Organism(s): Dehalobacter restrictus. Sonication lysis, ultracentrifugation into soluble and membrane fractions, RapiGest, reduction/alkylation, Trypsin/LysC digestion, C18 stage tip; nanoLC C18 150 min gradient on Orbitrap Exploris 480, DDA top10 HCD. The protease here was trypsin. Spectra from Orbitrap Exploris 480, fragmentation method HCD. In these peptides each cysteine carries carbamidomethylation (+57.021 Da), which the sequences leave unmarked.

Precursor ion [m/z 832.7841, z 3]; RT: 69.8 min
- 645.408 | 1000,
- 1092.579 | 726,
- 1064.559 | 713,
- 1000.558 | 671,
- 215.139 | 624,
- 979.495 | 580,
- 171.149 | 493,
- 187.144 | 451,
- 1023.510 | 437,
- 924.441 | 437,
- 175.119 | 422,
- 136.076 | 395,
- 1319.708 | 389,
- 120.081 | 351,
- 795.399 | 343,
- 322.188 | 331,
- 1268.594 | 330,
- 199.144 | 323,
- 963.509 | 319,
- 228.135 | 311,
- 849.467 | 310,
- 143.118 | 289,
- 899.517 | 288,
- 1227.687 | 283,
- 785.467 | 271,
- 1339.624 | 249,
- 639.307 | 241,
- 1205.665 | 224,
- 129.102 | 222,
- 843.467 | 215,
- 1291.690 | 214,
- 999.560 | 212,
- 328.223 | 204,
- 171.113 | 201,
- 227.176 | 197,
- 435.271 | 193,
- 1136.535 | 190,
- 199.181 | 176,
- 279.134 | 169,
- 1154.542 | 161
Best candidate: VVTLSNHNGGILGGITNGM(ox)PLLFR, 99%
Modifications: oxidation on M19; Chemical formula: C110H182N32O32S; Backbone bonds with an ion: 12 of 23; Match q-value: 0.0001; Neutral mass: 2495.330 Da
Peak assignments: 175.119 (y(1) +R) | 322.188 (y(2) +F) | 435.271 (y(3) +L) | 645.408 (y(5) +PL) | 849.467 (y(7) +GM(ox)) | 963.509 (y(8) +N) | 1064.559 (y(9) +T) | 1291.690 (y(12) +GGI) | 199.144 (b(2) +VV) | 979.495 (b(10)) | 1092.579 (b(11) +I) | 1205.665 (b(12) +L) | 1319.708 (b(14) +GG) | 785.467 (y(7)-CH4SO) | 1000.558 (y(9)-CH4SO) | 1227.687 (y(12)-CH4SO) | 171.149 (a(2)) | 143.118 (internal GI-CO) | 171.113 (internal GI) | 187.144 (internal TL-CO) | 199.181 (internal IL-CO) | 215.139 (internal TL) | 227.176 (internal IL) | 228.135 (internal GGI) | 120.081 (Imm-F)